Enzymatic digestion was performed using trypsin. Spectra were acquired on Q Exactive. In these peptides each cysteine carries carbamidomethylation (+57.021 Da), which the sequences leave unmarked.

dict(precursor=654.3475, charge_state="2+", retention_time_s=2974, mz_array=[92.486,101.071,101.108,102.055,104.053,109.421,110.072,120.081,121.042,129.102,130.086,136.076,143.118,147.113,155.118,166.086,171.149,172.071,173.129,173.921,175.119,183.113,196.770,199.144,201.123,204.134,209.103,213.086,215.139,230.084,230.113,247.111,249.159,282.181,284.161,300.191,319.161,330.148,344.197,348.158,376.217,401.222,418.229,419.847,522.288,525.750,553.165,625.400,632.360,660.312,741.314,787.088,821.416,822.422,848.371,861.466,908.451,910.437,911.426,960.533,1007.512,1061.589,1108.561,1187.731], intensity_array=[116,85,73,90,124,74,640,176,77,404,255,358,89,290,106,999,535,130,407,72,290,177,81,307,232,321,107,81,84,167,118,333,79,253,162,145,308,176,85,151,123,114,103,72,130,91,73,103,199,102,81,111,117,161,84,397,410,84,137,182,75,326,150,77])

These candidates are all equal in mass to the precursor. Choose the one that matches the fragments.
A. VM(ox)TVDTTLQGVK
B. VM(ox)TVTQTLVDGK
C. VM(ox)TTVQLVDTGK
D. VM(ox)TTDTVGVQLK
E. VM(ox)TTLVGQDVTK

It is B, VM(ox)TVTQTLVDGK.

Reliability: very strong
Peak identities: 147.113 = y1, 204.134 = y2, 319.161 = y3, 418.229 = y4, 632.360 = y6, 861.466 = y8, 960.533 = y9, 1061.589 = y10, 247.111 = b2, 348.158 = b3, 129.102 = y1-H2O, 130.086 = y1-NH3, 522.288 = y10-H2O^2, 183.113 = b2-CH4SO, 284.161 = b3-CH4SO, 330.148 = b3-H2O, 101.071 = imm(Q), 101.108 = imm(K), 104.053 = imm(M)